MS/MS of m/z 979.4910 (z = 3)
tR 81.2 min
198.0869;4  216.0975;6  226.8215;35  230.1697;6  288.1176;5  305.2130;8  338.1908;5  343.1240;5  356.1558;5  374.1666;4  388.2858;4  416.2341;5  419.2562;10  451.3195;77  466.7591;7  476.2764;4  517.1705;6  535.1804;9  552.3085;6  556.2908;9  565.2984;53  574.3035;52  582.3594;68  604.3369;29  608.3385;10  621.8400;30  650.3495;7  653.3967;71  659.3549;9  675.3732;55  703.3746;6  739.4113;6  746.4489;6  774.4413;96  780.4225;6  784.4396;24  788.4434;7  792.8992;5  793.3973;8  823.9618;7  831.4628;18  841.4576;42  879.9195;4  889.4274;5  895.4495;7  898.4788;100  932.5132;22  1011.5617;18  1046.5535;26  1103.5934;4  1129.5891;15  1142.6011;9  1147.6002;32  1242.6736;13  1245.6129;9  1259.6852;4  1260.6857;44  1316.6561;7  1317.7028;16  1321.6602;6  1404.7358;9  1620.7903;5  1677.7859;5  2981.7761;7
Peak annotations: int TN-H2O at 198.0869; int TN at 216.0975; int SEA at 288.1176; cleaved tag at 305.2130; int GTNT at 374.1666; b1 at 419.2562; y1 at 451.3195; b2 at 476.2764; y2 at 582.3594; b3 at 604.3369; y3 at 653.3967; b4 at 675.3732; a5 at 746.4489; b5 at 774.4413; y4 at 784.4396; b6 at 831.4628; y5 at 841.4576; y6 at 898.4788; b7 at 932.5132; y7 at 1011.5617; b8 at 1046.5535; b9-H2O at 1129.5891; y8 at 1142.6011; b9 at 1147.6002; b10-H2O at 1242.6736; y9 at 1245.6129; b10 at 1260.6857; y10 at 1316.6561; b11 at 1317.7028; b12 at 1404.7358
Matches: {"[TMTpro]-NGQAVGTNTIGSSEACMLGGMAMK[TMTpro]": 0.99}
Modifications: a TMTpro tag on the N-terminus and a TMTpro tag on K24
Molecular formula: C108[13C]14H208N30[15N]4O40S4
Calculated monoisotopic mass: 2935.4521 Da
Precursor error: -0.3 ppm
Matched intensity: 70%
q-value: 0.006
Neutral mass: 2935.451 Da
Stretches of unproven order: S13-E14

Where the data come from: The proteins were cleaved with trypsin. The peptides were measured on Orbitrap Fusion Lumos.